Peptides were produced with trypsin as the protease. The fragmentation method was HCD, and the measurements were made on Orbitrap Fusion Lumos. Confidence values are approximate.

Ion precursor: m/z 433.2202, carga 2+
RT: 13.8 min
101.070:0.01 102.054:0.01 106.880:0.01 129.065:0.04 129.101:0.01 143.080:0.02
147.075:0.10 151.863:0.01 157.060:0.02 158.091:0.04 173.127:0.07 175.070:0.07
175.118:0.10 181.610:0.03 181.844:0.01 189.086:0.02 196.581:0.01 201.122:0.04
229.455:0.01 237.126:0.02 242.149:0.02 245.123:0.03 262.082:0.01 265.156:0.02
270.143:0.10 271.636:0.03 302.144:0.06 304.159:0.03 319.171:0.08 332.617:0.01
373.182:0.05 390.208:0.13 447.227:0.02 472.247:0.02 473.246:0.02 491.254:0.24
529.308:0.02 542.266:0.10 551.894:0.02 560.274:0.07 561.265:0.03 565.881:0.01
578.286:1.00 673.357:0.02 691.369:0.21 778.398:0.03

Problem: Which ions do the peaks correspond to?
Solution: internal AG-CO 101.07, internal AG 129.07, a2 147.08, b2-H2O 157.06, y1-NH3 158.09, internal SI-CO 173.13, b2 175.07, y1 175.12, internal ST 189.09, internal SI 201.12, y5-H2O++ 237.13, y2-NH3 245.12, b3-H2O 270.14, y3-NH3 302.14, y3 319.17, y4-NH3 373.18, y4 390.21, y5-H2O 473.25, y5 491.25, y6-H2O 560.27, y6-NH3 561.27, y6 578.29, y7-H2O 673.36, y7 691.37, y8 778.40

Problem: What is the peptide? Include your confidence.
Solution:
1. SSISTAGSR - 99%

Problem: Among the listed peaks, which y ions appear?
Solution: y1, y3, y4, y5, y6, y7 and y8.